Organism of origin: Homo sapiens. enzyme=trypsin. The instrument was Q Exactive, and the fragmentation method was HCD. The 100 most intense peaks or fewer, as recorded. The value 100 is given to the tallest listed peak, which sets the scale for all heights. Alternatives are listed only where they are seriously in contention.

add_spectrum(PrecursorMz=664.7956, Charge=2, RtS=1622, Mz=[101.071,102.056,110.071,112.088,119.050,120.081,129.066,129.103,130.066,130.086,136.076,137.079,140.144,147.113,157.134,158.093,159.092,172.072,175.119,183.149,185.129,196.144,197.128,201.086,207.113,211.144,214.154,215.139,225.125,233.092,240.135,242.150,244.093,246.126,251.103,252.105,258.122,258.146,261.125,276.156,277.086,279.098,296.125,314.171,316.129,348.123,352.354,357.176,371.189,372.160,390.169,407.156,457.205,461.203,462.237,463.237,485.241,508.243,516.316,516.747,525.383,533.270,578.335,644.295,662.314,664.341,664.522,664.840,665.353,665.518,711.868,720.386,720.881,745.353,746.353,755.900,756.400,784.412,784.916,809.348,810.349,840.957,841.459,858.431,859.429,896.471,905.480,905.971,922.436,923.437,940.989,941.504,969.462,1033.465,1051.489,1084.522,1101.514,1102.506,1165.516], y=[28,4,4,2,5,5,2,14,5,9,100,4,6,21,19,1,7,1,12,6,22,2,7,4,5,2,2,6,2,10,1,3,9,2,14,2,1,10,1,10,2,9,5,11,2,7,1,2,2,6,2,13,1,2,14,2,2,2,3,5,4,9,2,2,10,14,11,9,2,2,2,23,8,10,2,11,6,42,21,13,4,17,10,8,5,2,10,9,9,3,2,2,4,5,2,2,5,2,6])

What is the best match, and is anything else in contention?
- YDQLM[Oxidation]EAWEK (prob. 0.99)

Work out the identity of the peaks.
y1 at 147.11, y2 at 276.16, y3 at 462.24, y4 at 533.27, y5 at 662.31, y6 at 809.35, y7 at 922.44, y9 at 1165.52, b2 at 279.10, b3 at 407.16, y1-H2O at 129.10, y1-NH3 at 130.09, y2-H2O at 258.15, y5-H2O at 644.30, y6-CH4SO at 745.35, y7-CH4SO at 858.43, y8-NH3 at 1033.47, y8-H2O^2 at 516.75, y9-CH4SO at 1101.51, a2 at 251.10, int EA at 201.09, int QL-CO at 214.15, int QL at 242.15, int DQ at 244.09, int AW at 258.12, int LM[Oxidation] at 261.13, int M[Oxidation]E at 277.09, int WE at 316.13, int M[Oxidation]EA at 348.12, int DQL at 357.18, int LM[Oxidation]E-H2O at 372.16, int LM[Oxidation]E at 390.17, int LM[Oxidation]EA at 461.20, Imm-Q at 101.07, Imm-E at 102.06, Imm-Y at 136.08, Imm-W at 159.09, Imm-Y M+1 at 137.08, a2 M+1 at 252.11, y3 M+1 at 463.24, y6-CH4SO M+1 at 746.35, y6 M+1 at 810.35, y7-CH4SO M+1 at 859.43, y7 M+1 at 923.44

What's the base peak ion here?
m/z 136.076, ion Imm-Y, the immonium ion of tyrosine.

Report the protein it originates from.
Nuclear receptor corepressor 1 (NCOR1, O75376), residues 311 to 320; the same sequence is also encoded elsewhere (other genes: 1).

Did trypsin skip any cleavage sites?
Zero.